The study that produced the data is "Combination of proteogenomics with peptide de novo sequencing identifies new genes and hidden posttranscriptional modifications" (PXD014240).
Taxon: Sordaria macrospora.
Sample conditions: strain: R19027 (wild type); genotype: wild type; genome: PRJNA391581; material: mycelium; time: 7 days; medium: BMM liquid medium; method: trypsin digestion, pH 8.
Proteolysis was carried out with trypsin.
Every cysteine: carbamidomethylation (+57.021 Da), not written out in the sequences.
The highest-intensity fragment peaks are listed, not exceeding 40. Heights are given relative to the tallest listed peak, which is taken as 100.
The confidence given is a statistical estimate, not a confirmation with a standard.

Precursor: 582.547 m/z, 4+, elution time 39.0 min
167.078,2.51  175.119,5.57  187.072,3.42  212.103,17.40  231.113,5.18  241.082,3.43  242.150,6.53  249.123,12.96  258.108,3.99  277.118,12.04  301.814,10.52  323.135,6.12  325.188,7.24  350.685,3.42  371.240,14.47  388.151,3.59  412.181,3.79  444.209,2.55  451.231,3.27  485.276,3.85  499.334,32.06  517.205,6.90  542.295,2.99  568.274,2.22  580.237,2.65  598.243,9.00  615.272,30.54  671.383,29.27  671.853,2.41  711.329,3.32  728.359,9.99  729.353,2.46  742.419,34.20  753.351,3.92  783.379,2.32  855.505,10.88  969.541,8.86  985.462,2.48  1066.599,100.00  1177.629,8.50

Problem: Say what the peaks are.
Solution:
y1 175.119
y3 371.240
y4 499.334
y6 671.383
y7 742.419
y8 855.505
y9 969.541
y9 2+ 485.276
y10 1066.599
y12 2+ 671.853
b2 187.072
b4 444.209
b6 615.272
b7 728.359
b9 985.462
y11-H2O 1177.629
b6-NH3 598.243
b7-NH3 711.329
internal PN 212.103
internal IQ 242.150
internal EF-CO 249.123
internal QE 258.108
internal EF 277.118
internal PNL 325.188
internal PNLAGD 568.274

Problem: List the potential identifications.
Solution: ADKEGNIQEFEPNLAGDKPVR [near certain]

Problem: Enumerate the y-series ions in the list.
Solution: y1, y3, y4, y6, y7, y8, y9, y10 and y12.

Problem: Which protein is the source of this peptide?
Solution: Vacuolar protein sorting/targeting protein 10 (SMACR_04327, A0A8S9A505), residues 225 to 245.

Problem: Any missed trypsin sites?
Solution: It contains 1, located after K3.